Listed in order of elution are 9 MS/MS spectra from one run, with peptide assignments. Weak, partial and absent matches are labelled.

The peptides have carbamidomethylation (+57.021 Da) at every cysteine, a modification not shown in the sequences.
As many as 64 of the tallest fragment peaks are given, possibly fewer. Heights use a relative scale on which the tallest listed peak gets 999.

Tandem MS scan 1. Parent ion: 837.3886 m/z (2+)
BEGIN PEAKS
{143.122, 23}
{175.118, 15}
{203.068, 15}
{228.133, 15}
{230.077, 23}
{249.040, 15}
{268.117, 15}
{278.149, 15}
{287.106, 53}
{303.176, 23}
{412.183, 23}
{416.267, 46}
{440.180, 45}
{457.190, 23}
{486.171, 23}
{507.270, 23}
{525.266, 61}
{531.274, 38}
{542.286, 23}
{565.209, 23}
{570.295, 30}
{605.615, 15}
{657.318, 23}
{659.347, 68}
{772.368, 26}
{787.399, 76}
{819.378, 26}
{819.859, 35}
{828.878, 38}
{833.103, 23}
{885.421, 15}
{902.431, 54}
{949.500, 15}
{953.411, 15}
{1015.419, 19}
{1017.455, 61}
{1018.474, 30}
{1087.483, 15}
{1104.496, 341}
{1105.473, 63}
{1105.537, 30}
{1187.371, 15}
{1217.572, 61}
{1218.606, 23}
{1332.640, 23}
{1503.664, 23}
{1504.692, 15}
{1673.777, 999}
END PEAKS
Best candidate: GLGNDISDDQQDIQR
Confidence: very high, 99%
Mods: none; Calculated mass: 1672.7653 Da; Explained intensity: 68%; Bonds covered: 10 of 14; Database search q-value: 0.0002; Specificity: one end was not made by the enzyme
Peak annotations: 175.118 is y1; 303.176 is y2; 659.347 is y5; 787.399 is y6; 902.431 is y7; 1017.455 is y8; 1104.496 is y9; 1217.572 is y10; 1503.664 is y13; 228.133 is b3; 657.318 is b7; 1015.419 is b10; 440.180 is b5-17; 828.878 is precursor-17(2+); 1673.777 is precursor

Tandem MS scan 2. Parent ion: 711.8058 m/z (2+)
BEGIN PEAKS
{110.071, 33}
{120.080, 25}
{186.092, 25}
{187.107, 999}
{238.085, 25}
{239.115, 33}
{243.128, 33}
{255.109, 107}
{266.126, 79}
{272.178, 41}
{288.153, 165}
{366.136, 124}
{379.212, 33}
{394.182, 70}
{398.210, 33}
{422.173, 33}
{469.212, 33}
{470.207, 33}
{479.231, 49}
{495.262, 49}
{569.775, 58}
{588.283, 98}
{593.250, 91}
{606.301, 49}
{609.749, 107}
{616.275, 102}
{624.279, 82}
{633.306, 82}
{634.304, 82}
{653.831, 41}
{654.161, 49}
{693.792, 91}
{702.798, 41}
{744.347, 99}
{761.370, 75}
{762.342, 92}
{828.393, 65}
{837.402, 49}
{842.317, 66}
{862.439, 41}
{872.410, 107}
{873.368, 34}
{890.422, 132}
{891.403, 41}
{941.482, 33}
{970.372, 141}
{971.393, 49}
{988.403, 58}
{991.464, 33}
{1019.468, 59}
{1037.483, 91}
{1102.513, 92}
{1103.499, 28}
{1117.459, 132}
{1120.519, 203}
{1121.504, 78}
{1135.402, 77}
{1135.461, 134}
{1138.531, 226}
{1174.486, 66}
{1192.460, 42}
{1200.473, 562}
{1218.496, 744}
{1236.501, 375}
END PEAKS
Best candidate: EGS[Phospho]QLHQQFTPA
Confidence: very high, 99%
Mods: phosphorylation on S3; Calculated mass: 1421.5977 Da; Explained intensity: 56%; Bonds covered: 5 of 11; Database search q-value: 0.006; Specificity: one end was not made by the enzyme
Peak annotations: 187.107 is y2; 288.153 is y3; 828.393 is y7; 941.482 is y8; 988.403 is b8; 1135.461 is b9; 1236.501 is b10; 634.304 is b6-98; 762.342 is b7-98; 842.317 is b7-18; 890.422 is b8-98; 970.372 is b8-18; 1037.483 is b9-98; 1117.459 is b9-18; 1138.531 is b10-98; 1218.496 is b10-18; 569.775 is b10-98(2+); 609.749 is b10-18(2+); 702.798 is precursor-18(2+); 266.126 is internal HQ; 394.182 is internal HQQ; 110.071 is immonium H; 120.080 is immonium F

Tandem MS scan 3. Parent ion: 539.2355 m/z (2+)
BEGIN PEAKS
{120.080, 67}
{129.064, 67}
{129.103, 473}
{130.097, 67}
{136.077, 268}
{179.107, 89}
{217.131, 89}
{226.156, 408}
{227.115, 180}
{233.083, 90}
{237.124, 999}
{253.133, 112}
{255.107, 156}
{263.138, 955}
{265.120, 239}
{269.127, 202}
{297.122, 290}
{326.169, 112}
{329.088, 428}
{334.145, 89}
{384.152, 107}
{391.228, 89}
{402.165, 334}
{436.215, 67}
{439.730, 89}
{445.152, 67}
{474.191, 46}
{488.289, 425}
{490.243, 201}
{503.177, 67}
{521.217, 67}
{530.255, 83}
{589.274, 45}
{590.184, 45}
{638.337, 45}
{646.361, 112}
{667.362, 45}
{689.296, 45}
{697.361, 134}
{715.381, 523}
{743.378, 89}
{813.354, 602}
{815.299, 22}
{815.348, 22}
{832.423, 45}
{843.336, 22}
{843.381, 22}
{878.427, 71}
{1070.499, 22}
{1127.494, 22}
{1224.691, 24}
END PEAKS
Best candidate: TYS[Phospho]SAPKPF
Confidence: very high, 98%
Mods: phosphorylation on S3; Calculated mass: 1076.4580 Da; Explained intensity: 58%; Bonds covered: 5 of 8; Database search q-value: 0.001; Specificity: one end was not made by the enzyme
Peak annotations: 263.138 is y2; 391.228 is y3; 488.289 is y4; 646.361 is y6; 813.354 is y7; 265.120 is b2; 590.184 is b5; 815.348 is b7; 715.381 is y7-98; 878.427 is y8-98; 439.730 is y8-98(2+); 334.145 is b3-98; 237.124 is a2; 490.243 is precursor-98(2+); 226.156 is internal PK; 120.080 is immonium F; 136.077 is immonium Y

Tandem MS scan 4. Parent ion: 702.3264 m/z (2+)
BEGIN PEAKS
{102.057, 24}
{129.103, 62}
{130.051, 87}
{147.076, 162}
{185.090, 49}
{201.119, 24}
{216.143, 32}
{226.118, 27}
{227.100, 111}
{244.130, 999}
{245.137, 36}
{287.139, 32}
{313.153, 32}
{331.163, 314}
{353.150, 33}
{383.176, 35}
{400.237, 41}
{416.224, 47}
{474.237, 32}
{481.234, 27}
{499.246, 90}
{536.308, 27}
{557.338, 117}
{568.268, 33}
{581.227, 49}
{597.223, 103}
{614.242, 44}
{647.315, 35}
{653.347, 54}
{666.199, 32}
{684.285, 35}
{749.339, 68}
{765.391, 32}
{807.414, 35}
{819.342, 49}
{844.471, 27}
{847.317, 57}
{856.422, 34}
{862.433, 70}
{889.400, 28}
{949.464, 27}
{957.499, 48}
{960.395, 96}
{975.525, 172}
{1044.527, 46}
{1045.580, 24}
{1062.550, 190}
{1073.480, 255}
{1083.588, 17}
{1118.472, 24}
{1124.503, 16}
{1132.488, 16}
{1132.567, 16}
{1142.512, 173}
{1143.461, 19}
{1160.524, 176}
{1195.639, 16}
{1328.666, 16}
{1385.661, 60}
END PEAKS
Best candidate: SKS[Phospho]DVSYLLSPQ
Confidence: low, 55%
Other contenders: S[Phospho]KSDVSYLLSPQ - low, 40%
Too few site-determining ions to place the modification firmly.
Peak annotations for the leading candidate: 147.076 is y1; 244.130 is y2; 331.163 is y3; 557.338 is y5; 807.414 is y7; 597.223 is b5; 847.317 is b7; 960.395 is b8; 1073.480 is b9; 1160.524 is b10; 130.051 is y1-17; 226.118 is y2-18; 227.100 is y2-17; 313.153 is y3-18; 499.246 is b5-98; 749.339 is b7-98; 862.433 is b8-98; 975.525 is b9-98; 1062.550 is b10-98; 1142.512 is b10-18; 653.347 is precursor-98(2+); 185.090 is internal SP

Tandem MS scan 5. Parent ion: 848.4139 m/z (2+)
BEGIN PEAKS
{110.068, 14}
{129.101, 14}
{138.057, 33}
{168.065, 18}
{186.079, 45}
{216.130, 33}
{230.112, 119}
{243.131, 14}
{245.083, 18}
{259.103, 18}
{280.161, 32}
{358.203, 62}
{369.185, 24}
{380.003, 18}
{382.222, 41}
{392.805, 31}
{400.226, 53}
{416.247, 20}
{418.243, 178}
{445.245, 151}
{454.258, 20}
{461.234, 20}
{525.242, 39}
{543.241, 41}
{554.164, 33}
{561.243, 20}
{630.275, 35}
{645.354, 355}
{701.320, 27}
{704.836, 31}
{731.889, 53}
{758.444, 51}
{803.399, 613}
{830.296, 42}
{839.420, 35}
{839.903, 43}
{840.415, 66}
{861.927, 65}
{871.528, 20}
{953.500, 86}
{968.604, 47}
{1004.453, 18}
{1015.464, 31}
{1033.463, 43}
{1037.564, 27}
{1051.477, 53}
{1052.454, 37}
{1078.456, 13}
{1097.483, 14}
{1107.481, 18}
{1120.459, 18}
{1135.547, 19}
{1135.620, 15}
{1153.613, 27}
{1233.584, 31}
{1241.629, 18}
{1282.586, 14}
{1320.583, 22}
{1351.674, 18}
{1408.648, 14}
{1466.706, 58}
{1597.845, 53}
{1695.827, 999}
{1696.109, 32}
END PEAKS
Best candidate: SSLGSES[Phospho]PLISISKPN
Confidence: low, 50%
Other contenders: SSLGSES[Phospho]PLISLSKPN - low, 50%
These differ only by I and L, which have the same mass.
Peak annotations for the leading candidate: 230.112 is y2; 358.203 is y3; 445.245 is y4; 645.354 is y6; 758.444 is y7; 871.528 is y8; 1351.674 is y12; 1408.648 is y13; 704.836 is y13(2+); 561.243 is b6; 1051.477 is b10; 1466.706 is b14; 543.241 is b6-18; 630.275 is b7-98; 840.415 is b9-98; 953.500 is b10-98; 1033.463 is b10-18; 1153.613 is b12-98; 1233.584 is b12-18; 1320.583 is b13-18; 839.420 is precursor-18(2+); 839.903 is precursor-17(2+); 416.247 is internal SISK

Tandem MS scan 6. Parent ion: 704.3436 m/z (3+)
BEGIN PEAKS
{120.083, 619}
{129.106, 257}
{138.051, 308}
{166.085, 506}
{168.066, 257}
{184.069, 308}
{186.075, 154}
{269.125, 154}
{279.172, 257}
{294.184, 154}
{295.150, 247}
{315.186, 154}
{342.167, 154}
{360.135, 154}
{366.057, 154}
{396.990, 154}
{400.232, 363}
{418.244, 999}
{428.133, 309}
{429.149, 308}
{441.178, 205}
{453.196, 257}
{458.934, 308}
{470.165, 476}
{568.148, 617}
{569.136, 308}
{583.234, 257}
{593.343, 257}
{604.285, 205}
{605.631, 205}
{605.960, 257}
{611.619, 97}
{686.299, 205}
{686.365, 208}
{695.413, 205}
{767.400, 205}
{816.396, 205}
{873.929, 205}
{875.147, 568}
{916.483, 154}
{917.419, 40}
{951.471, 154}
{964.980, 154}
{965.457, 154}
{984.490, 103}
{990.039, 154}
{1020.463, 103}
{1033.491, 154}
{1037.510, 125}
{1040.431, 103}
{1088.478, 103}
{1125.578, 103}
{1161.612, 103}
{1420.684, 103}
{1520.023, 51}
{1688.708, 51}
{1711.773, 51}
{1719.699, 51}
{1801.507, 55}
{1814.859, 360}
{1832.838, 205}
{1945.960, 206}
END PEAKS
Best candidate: VKS[Phospho]PQASATKPDNNLNSLF
Confidence: moderate, 70%
Other contenders: something unlisted - very low, 30%
Peak annotations: 166.085 is y1; 279.172 is y2; 1033.491 is y9; 1161.612 is y10; 1420.684 is y13; 816.396 is b15(2+); 1832.838 is b17; 1945.960 is b18; 593.343 is b6-98; 767.400 is b15-98(2+); 1814.859 is b17-18; 120.083 is immonium F

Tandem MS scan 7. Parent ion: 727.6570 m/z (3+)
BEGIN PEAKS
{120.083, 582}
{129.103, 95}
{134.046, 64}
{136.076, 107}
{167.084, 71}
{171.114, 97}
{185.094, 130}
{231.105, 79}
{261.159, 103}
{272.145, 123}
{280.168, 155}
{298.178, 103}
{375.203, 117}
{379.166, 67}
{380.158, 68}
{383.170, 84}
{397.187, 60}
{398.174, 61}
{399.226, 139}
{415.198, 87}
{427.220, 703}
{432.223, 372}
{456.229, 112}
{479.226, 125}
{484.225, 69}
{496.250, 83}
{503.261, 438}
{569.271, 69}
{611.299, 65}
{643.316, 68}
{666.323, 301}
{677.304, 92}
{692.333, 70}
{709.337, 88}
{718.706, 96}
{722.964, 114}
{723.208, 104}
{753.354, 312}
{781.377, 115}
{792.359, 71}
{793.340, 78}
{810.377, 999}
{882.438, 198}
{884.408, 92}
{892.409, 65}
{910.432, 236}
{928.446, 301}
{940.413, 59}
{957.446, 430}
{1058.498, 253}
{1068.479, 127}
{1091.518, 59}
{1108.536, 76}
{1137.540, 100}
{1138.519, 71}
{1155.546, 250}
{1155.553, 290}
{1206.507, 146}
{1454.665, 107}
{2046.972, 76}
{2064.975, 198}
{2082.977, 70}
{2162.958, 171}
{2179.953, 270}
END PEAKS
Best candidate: PSLEPSTS[Phospho]FPTFGSYAGNNK
Confidence: low, 50%
Other contenders: PSLEPST[Phospho]SFPTFGSYAGNNK - very low, 35%; PSLEPS[Phospho]TSFPTFGSYAGNNK - very low, 10%
Too few site-determining ions to place the modification firmly.
Peak annotations for the leading candidate: 261.159 is y2; 375.203 is y3; 432.223 is y4; 503.261 is y5; 666.323 is y6; 753.354 is y7; 810.377 is y8; 957.446 is y9; 479.226 is y9(2+); 1058.498 is y10; 1155.546 is y11; 185.094 is b2; 298.178 is b3; 427.220 is b4; 611.299 is b6; 129.103 is y1-18; 415.198 is y4-17; 792.359 is y8-18; 793.340 is y8-17; 940.413 is y9-17; 1137.540 is y11-18; 1138.519 is y11-17; 569.271 is y11-18(2+); 167.084 is b2-18; 280.168 is b3-18; 781.377 is b8-98; 928.446 is b9-98; 1206.507 is b11-18; 399.226 is a4; 120.083 is immonium F; 136.076 is immonium Y

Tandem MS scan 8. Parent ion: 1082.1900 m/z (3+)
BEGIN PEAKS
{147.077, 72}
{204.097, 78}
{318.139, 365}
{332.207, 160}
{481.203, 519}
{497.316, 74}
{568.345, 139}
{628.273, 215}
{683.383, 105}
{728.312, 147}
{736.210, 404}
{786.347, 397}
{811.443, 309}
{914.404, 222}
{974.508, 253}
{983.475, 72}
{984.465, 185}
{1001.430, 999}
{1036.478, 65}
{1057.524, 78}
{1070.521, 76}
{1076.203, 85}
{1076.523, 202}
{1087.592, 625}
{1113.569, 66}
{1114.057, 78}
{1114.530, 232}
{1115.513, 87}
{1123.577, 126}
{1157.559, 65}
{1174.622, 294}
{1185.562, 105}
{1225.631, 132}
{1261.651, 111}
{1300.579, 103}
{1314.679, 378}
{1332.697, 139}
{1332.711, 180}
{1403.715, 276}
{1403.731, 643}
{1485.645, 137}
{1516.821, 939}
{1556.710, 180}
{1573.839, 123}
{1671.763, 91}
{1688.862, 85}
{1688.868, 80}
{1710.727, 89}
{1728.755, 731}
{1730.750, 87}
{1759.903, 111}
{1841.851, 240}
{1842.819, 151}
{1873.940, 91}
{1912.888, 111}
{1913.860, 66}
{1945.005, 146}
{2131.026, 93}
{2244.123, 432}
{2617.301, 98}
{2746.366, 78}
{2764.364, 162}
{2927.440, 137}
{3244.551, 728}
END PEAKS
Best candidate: RVQLADQYLSSAALGDANADAISQGTFYGGGQ
Confidence: very high, 99%
Mods: none; Calculated mass: 3243.5432 Da; Explained intensity: 82%; Bonds covered: 25 of 31; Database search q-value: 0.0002; Specificity: one end was not made by the enzyme
Peak annotations: 147.077 is y1; 204.097 is y2; 318.139 is y4; 481.203 is y5; 628.273 is y6; 786.347 is y8; 914.404 is y9; 1001.430 is y10; 1114.530 is y11; 1185.562 is y12; 1300.579 is y13; 1485.645 is y15; 1556.710 is y16; 1728.755 is y18; 1841.851 is y19; 1912.888 is y20; 497.316 is b4; 683.383 is b6; 811.443 is b7; 974.508 is b8; 1087.592 is b9; 1174.622 is b10; 1261.651 is b11; 1332.697 is b12; 1403.731 is b13; 1516.821 is b14; 1573.839 is b15; 1688.862 is b16; 1759.903 is b17; 1873.940 is b18; 1945.005 is b19; 2131.026 is b21; 2244.123 is b22; 2617.301 is b26; 2764.364 is b27; 2927.440 is b28; 1710.727 is y18-18; 1314.679 is b12-18; 1057.524 is b21-17(2+); 1113.569 is b22-18(2+); 1114.057 is b22-17(2+); 1157.559 is b23-17(2+); 2746.366 is b27-18; 1076.203 is precursor-18(3+); 1076.523 is precursor-17(3+); 3244.551 is precursor

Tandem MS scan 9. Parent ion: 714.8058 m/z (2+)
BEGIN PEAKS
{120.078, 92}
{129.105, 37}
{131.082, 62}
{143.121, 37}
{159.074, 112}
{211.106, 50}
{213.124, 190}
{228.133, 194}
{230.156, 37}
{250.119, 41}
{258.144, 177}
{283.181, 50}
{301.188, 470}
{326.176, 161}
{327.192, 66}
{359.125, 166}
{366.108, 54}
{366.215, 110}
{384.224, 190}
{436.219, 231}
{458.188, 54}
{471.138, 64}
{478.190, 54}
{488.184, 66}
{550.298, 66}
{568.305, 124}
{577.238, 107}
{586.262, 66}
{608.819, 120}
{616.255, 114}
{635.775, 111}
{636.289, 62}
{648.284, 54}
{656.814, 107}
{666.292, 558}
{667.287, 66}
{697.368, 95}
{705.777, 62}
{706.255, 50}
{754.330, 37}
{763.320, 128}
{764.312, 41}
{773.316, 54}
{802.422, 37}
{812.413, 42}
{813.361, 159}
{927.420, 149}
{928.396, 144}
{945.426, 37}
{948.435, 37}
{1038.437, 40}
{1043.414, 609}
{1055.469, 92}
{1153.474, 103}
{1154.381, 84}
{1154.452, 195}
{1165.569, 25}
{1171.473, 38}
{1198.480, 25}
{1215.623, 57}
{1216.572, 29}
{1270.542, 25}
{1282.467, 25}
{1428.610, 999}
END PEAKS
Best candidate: SAVQDDFPST[Phospho]PGK
Confidence: high, 95%
Mods: phosphorylation on T10; Calculated mass: 1427.5970 Da; Explained intensity: 61%; Bonds covered: 7 of 12; Specificity: one end was not made by the enzyme
Peak annotations: 301.188 is y3; 666.292 is y6; 813.361 is y7; 928.396 is y8; 1043.414 is y9; 1171.473 is y10; 1270.542 is y11; 635.775 is y11(2+); 159.074 is b2; 258.144 is b3; 616.255 is b6; 763.320 is b7; 384.224 is y4-98; 568.305 is y6-98; 648.284 is y6-18; 945.426 is y9-98; 1153.474 is y10-18; 1154.452 is y10-17; 577.238 is y10-18(2+); 131.082 is a2; 1428.610 is precursor; 366.108 is internal PST[Phospho]; 458.188 is internal VQDD; 120.078 is immonium F

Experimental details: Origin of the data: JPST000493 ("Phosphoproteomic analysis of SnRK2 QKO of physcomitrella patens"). Sample details: organism: Physcomitrella patens. Cleaved with trypsin. Acquisition instrument: TripleTOF 5600.